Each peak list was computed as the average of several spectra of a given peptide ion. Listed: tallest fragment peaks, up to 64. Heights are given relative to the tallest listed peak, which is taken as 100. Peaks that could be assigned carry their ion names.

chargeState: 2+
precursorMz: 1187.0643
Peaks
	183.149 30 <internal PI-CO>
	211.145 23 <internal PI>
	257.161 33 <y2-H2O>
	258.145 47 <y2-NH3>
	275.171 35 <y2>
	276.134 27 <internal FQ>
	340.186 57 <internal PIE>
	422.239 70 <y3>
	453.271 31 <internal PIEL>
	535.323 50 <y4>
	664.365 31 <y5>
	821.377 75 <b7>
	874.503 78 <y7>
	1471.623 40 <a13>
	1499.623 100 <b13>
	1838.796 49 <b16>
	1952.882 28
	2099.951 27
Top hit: YRSGEIDMTNNSMPIELFQK
How sure: 90%
Monoisotopic mass: 2372.1141 Da; Matched intensity: 93%; Stretches of unproven order: Y1-D7, M8-M13, P14-I15, Q19-K20

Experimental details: The sample was taken from Escherichia coli. Peptide fragmentation: HCD.